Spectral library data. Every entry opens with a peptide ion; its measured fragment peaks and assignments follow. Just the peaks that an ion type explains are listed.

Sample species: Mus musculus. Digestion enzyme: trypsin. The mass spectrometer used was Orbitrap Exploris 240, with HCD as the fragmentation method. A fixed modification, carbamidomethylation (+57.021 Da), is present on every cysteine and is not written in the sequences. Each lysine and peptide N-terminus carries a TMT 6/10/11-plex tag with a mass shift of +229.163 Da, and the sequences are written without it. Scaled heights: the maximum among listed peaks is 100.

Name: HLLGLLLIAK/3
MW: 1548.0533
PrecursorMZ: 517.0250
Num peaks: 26
110.071 2 H immonium
157.133 2 int. IA-CO
185.128 2 int. IA
199.180 12 int. LL-CO
227.175 6 int. LL
230.170 18 cleaved tag
297.201 3 b3^2
325.712 47 b4^2
339.234 2 a1
367.228 25 b1
376.275 39 y1
382.255 19 b5^2
438.796 5 b6^2
447.312 100 y2
452.317 2 a2
480.312 20 b2
560.396 64 y3
593.397 15 b3
650.417 75 b4
673.479 25 y4
735.507 17 a5
763.501 63 b5
786.563 4 y5
848.591 4 a6
876.585 26 b6
989.672 4 b7
Estimated confidence: secure

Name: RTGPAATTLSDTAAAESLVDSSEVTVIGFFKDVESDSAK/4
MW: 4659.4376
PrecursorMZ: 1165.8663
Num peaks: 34
230.170 21 cleaved tag
376.276 21 y1
493.284 18 b8^2
534.344 51 y3
593.341 18 b10^2
650.857 75 b11^2
701.378 41 b12^2
727.892 22 b13-H2O^2
736.405 15 y5
736.898 58 b13^2
772.417 100 b14^2
807.936 42 b15^2
808.438 50 b15^2 13C
865.449 15 y6
872.456 80 b16^2
894.483 47 y12^2
906.967 60 b17-H2O^2
915.974 80 b17^2
951.023 43 y13^2
963.511 33 b18-H2O^2
964.515 40 y7
972.517 31 b18^2
1000.560 17 y14^2
1022.052 14 b19^2
1022.552 22 b19^2 13C
1051.084 49 y15^2
1100.607 18 y16^2
1252.174 20 y19^2
1252.672 35 y19^2 13C
1300.705 20 b11
1309.684 42 y20^2
1359.221 20 y21^2
1359.721 39 y21^2 13C
1743.911 12 b16
Estimated confidence: secure

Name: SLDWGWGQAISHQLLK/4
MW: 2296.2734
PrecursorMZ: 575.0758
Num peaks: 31
110.071 16 H immonium
159.091 100 W immonium
186.087 10 int. GQ
216.113 6 int. WG-CO
225.098 9 int. SH
230.170 13 cleaved tag
244.107 6 int. WG
257.124 12 int. GQA
266.125 5 int. HQ
317.202 7 b1
353.156 5 int. SHQ
376.276 34 y1
430.286 7 b2
434.284 8 y5^2
477.800 10 y6^2
489.359 29 y2
534.342 5 y7^2
545.313 55 b3
569.860 10 y8^2
602.443 28 y3
625.377 7 y9-NH3^2
653.888 4 y10-NH3^2
662.400 20 y10^2
703.398 5 a4
713.474 7 y4-NH3
730.501 27 y4
731.392 16 b4
770.403 4 b5-H2O
788.413 59 b5
867.560 11 y5
954.593 16 y6
Estimated confidence: secure

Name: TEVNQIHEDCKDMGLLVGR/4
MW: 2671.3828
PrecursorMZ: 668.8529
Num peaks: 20
110.071 100 H immonium
133.043 13 C(cam) immonium
175.119 27 y1
230.170 67 cleaved tag
460.260 48 b2
559.328 43 b3
586.965 25 y13^3
643.323 12 b12^3
664.596 16 prec-NH3^4
664.847 16 prec-NH3^4 13C
673.370 67 b4
689.380 34 y10^2
706.012 15 b14^3
745.438 45 y7
746.893 49 y11^2
773.440 19 a5
801.430 94 b5
811.414 79 y12^2
879.944 94 y13^2
914.514 36 b6
Estimated confidence: secure